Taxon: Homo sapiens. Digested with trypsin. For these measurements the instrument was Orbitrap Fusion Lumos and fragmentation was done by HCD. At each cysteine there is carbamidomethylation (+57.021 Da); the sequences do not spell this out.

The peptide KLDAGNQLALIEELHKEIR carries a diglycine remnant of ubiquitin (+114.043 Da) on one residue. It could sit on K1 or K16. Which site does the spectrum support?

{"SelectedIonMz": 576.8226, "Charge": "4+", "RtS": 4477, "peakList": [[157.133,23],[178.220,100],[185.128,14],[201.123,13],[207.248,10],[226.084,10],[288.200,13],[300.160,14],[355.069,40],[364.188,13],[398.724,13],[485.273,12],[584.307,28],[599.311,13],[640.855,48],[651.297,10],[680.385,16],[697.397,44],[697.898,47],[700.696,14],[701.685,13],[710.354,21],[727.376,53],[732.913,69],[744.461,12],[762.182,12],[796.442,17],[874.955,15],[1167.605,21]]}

The site that agrees with y9²⁺ at 640.855, b7 at 727.376 and y11²⁺ at 732.913 is K16 and not K1. Site: K16. Peptide: KLDAGNQLALIEELHK(+114.04)EIR.

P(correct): 99%
Peaks accounted for:
732.913: y11²⁺
727.376: b7
640.855: y9²⁺
697.898: y10²⁺ M+1
697.397: y10²⁺
584.307: y8²⁺
157.133: int(LA-CO)
710.354: b7-NH3
1167.605: y8
796.442: y5
185.128: int(LA)
300.160: b6²⁺
599.311: b6
398.724: y5²⁺
364.188: b7²⁺
288.200: y2
485.273: b5